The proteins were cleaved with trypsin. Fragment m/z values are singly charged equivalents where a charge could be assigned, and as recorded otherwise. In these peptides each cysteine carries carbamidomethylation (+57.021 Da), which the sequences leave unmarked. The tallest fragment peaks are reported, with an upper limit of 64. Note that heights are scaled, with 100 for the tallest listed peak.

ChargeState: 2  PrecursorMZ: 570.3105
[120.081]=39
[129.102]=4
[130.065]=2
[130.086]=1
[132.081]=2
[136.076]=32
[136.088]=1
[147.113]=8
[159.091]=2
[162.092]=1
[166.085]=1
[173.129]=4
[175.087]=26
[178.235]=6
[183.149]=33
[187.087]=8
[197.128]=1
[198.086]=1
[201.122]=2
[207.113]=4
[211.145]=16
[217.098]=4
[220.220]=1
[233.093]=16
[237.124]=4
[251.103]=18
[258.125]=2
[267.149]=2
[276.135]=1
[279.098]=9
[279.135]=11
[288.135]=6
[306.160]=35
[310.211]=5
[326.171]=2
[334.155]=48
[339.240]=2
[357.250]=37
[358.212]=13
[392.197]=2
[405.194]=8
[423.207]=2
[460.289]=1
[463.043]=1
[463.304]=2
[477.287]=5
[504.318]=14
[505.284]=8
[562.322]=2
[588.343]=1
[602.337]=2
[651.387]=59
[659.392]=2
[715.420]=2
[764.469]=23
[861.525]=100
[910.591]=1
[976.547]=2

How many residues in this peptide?
The peptide is 9 residues long.

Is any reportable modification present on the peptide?
No reportable modification.

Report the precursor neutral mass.
Evaluating 2 × (m/z − 1.00728) gives 1138.606 Da.

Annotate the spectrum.
| m/z | ion |
|---|---|
| 147.113 | y1 |
| 357.250 | y3 |
| 504.318 | y4 |
| 651.387 | y5 |
| 764.469 | y6 |
| 861.525 | y7 |
| 976.547 | y8 |
| 279.098 | b2 |
| 129.102 | y1-H2O |
| 130.086 | y1-NH3 |
| 339.240 | y3-H2O |
| 251.103 | a2 |
| 183.149 | internal PI-CO |
| 211.145 | internal PI |
| 326.171 | internal DPI |
| 358.212 | internal PIF |
| 392.197 | internal FFP |
| 505.284 | internal PIFF |
| 602.337 | internal PIFFP |
| 715.420 | internal PIFFPL |
| 120.081 | immonium F |
| 136.076 | immonium Y |

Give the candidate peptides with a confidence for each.
YDPIFFPLK 0.99